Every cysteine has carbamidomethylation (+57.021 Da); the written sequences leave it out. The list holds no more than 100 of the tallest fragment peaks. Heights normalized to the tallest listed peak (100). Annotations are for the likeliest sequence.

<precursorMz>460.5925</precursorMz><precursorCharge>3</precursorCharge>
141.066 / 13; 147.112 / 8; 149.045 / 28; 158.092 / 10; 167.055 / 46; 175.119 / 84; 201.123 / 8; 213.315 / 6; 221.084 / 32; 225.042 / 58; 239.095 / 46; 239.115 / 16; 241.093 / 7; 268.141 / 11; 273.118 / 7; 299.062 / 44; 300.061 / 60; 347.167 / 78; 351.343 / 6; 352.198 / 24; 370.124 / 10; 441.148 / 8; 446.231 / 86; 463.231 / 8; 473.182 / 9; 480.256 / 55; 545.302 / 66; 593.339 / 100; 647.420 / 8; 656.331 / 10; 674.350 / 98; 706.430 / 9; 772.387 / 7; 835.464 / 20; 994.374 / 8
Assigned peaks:
m/z 175.119: y1 +R
m/z 347.167: y3 +GD
m/z 446.231: y4 +V
m/z 545.302: y5 +V
m/z 674.350: y6 +E
m/z 239.115: b2 +TH
m/z 352.198: b3 +I
m/z 480.256: b4 +Q
m/z 593.339: b5 +L
m/z 706.430: b6 +L
m/z 835.464: b7 +E
m/z 158.092: y1-NH3
m/z 273.118: y2-NH3
m/z 656.331: y6-H2O
m/z 463.231: b4-NH3
What it could be:
1. THIQLLEVVGDR 0.99
Monoisotopic mass: 1378.7569 Da | Protein: Mediator of RNA polymerase II transcription subunit 14 (rgr-1, Q03570) | Location: 635-646 | Taxon: Caenorhabditis elegans

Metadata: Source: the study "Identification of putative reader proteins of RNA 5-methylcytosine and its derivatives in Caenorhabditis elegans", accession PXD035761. The sample was prepared from Caenorhabditis elegans. The sample: material: whole worm lysate, RNA bait pulldown; time: gravid adult; medium: NGM plates with E. coli HB101. Digestion enzyme: trypsin. What were the spectra measured on? Q Exactive. Fragments with a clear isotope pattern were recalculated as singly charged ions.